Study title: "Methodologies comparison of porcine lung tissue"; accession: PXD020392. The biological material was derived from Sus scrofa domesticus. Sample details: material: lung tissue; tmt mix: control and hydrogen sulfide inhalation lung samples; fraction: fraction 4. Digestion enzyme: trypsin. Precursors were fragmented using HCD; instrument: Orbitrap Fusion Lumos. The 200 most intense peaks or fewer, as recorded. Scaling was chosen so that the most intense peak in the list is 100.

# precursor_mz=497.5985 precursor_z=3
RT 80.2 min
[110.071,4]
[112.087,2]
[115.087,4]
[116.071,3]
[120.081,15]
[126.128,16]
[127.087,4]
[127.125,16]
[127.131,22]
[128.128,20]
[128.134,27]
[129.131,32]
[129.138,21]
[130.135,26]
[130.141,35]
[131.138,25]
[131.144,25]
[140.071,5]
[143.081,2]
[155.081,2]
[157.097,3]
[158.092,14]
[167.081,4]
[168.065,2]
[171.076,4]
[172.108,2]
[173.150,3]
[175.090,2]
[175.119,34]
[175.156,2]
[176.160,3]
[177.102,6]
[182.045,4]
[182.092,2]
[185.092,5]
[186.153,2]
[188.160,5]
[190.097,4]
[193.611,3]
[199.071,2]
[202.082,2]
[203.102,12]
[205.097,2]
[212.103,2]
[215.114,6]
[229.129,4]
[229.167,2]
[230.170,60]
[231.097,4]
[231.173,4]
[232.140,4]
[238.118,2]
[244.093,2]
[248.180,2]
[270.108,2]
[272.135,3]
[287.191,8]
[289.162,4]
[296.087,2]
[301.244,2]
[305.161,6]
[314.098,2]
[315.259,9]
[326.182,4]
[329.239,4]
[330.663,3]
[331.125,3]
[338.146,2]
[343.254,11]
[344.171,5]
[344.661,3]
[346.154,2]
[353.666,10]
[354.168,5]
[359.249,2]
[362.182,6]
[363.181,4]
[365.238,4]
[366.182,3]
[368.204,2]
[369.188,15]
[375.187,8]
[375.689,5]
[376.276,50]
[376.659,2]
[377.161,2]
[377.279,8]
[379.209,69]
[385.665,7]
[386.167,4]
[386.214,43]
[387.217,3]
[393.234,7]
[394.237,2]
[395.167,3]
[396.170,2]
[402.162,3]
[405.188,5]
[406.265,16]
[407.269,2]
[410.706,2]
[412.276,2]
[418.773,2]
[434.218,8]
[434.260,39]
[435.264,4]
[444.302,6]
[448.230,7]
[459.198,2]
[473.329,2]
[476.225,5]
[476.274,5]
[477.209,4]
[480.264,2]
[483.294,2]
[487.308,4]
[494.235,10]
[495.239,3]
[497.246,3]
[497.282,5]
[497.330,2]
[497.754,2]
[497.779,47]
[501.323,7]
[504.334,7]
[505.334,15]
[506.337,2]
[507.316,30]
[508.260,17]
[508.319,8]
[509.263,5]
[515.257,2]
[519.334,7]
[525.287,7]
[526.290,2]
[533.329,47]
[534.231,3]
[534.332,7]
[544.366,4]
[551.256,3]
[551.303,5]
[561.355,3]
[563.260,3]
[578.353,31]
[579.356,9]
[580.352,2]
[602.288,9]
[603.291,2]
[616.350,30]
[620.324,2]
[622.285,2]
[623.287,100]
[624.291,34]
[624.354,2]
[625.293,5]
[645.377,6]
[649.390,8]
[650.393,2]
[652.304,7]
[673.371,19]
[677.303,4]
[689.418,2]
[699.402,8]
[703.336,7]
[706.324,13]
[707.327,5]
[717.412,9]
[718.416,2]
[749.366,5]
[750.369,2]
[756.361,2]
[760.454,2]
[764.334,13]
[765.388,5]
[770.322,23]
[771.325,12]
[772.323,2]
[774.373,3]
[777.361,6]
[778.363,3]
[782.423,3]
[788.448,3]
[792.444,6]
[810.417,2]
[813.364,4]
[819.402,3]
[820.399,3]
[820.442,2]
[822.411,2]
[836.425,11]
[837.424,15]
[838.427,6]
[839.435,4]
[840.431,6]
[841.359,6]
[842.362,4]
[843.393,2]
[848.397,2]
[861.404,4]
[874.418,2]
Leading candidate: [+229.1629]-GFVPSATSEPGGR - 0.99
Modified residues: a TMT 6/10/11-plex tag on the N-terminus | Formula: C62[13C]4H104N17[15N]O21 | Calculated mass: 1489.7728 Da | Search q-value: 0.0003 | Observed mass: 1489.774 Da
Matched peaks:
imm(R-NH3) 112.09
imm(F) 120.08
reporter 126.13
reporter 127.13
reporter 127.13
reporter 128.13
reporter 128.13
reporter 129.13
reporter 129.14
reporter 130.14
reporter 130.14
reporter 131.14
reporter 131.14
y1-NH3 158.09
y1 175.12
y4(2+) 193.61
int PGG 212.10
y2-NH3 215.11
cleaved tag 230.17
cleaved tag iso1 231.17
y2 232.14
y3-NH3 272.14
b1 287.19
y3 289.16
y4-H2O 368.20
y4-NH3 369.19
y4 386.21
y4 iso1 387.22
a2 406.27
a2 iso1 407.27
b2 434.26
b2 iso1 435.26
a3 505.33
a3 iso1 506.34
y5 515.26
b3 533.33
b3 iso1 534.33
y6 602.29
y6 iso1 603.29
a5 689.42
b5-H2O 699.40
y7 703.34
b5 717.41
b5 iso1 718.42
y8-H2O 756.36
a6 760.45
y8 774.37
b6 788.45
y9-H2O 843.39
y9 861.40
Probably co-isolated: [+229.1629]-YDDM[+15.9949]AAAMK[+229.1629]/3 at m/z 497.25, with y1 376.28, y2 507.32, b2 508.26, y3 578.35, b3 623.29, y4 649.39, b4 770.32, b5 841.36